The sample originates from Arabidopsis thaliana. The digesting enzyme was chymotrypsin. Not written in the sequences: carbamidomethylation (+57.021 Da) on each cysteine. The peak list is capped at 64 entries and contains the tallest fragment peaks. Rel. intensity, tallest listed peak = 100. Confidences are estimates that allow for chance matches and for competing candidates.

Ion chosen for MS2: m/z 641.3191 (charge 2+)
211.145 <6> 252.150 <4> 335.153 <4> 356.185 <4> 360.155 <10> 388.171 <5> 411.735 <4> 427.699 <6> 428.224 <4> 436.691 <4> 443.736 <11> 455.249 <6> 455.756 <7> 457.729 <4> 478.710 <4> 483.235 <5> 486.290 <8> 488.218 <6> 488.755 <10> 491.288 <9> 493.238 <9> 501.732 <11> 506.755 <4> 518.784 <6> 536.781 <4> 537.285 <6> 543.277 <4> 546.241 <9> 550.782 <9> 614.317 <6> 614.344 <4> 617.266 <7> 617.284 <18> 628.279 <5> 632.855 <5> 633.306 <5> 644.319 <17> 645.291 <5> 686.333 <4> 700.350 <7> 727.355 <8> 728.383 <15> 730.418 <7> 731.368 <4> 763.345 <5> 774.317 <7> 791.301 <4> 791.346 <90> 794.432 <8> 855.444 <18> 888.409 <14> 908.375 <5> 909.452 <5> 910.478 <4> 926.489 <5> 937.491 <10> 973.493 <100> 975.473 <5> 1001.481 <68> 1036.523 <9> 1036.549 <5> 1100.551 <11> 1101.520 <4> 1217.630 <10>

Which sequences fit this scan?
SSANQRM[Oxidation]PLVY
Est. probability: 99%

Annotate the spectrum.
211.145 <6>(n/a) 252.150 <4>(n/a) 335.153 <4>(n/a) 356.185 <4>(n/a) 360.155 <10>(b4) 388.171 <5>(n/a) 411.735 <4>(n/a) 427.699 <6>(n/a) 428.224 <4>(n/a) 436.691 <4>(n/a) 443.736 <11>(n/a) 455.249 <6>(n/a) 455.756 <7>(n/a) 457.729 <4>(n/a) 478.710 <4>(n/a) 483.235 <5>(n/a) 486.290 <8>(n/a) 488.218 <6>(b5) 488.755 <10>(n/a) 491.288 <9>(y4) 493.238 <9>(n/a) 501.732 <11>(n/a) 506.755 <4>(n/a) 518.784 <6>(n/a) 536.781 <4>(n/a) 537.285 <6>(n/a) 543.277 <4>(n/a) 546.241 <9>(n/a) 550.782 <9>(b10^2) 614.317 <6>(n/a) 614.344 <4>(n/a) 617.266 <7>(n/a) 617.284 <18>(n/a) 628.279 <5>(n/a) 632.855 <5>(n/a) 633.306 <5>(n/a) 644.319 <17>(b6) 645.291 <5>(n/a) 686.333 <4>(n/a) 700.350 <7>(n/a) 727.355 <8>(b7-CH4SO) 728.383 <15>(n/a) 730.418 <7>(n/a) 731.368 <4>(n/a) 763.345 <5>(n/a) 774.317 <7>(b7-NH3) 791.301 <4>(n/a) 791.346 <90>(b7) 794.432 <8>(y6) 855.444 <18>(n/a) 888.409 <14>(b8) 908.375 <5>(n/a) 909.452 <5>(n/a) 910.478 <4>(n/a) 926.489 <5>(n/a) 937.491 <10>(b9-CH4SO) 973.493 <100>(a9) 975.473 <5>(n/a) 1001.481 <68>(b9) 1036.523 <9>(y8) 1036.549 <5>(n/a) 1100.551 <11>(b10) 1101.520 <4>(n/a) 1217.630 <10>(n/a)